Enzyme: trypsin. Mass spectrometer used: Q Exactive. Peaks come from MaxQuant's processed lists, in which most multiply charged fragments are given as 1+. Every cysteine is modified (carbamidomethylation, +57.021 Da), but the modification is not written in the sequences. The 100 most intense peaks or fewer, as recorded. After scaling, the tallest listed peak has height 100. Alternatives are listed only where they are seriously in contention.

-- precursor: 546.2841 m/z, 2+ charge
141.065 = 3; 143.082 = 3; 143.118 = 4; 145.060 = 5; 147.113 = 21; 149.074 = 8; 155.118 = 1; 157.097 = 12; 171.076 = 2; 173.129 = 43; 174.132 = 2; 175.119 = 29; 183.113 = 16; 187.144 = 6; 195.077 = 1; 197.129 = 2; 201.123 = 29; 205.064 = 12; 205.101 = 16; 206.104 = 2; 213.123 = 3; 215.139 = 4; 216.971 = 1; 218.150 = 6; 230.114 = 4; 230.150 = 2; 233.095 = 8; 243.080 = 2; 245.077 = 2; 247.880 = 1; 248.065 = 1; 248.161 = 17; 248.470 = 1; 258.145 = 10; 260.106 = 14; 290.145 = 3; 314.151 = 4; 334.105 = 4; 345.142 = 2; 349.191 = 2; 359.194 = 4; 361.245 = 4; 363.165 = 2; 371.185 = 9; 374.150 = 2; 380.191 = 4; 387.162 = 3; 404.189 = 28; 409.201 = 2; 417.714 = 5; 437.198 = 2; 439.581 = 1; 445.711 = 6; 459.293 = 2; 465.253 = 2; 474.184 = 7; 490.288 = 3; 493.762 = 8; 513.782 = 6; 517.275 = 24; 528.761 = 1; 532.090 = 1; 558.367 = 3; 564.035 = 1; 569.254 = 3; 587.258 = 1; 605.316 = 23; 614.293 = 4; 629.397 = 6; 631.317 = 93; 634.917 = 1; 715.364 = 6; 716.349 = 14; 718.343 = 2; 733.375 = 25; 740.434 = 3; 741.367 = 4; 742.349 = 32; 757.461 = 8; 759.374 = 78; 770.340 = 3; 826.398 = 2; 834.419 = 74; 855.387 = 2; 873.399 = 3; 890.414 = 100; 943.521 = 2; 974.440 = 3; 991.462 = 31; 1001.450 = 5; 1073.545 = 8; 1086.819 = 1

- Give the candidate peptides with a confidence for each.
  SGLTQDEITK
Posterior probability: 99%

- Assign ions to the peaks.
  y1 (147.113), y2 (248.161), y3 (361.245), y4 (490.288), y5 (605.316), y6 (733.375), y7 (834.419), y7++ (417.714), b2 (145.060), b3 (258.145), b4 (359.194), y6-H2O (715.364), y6-NH3 (716.349), y7-NH3++ (409.201), y8-H2O++ (465.253), y9-H2O++ (493.762), b8-H2O (826.398), a3 (230.150), TQD internal (345.142), TQDE internal (474.184)

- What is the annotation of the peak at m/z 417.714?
  m/z 417.714 is due to y7++, that is, the last 7 residues (TQDEITK), charge 2+.

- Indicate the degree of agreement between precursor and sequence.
  Calculated m/z: 546.2826; error: +2.8 ppm.

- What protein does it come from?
  Splicing factor Cactin (cacn-1, G5EG14), residues 118 to 127.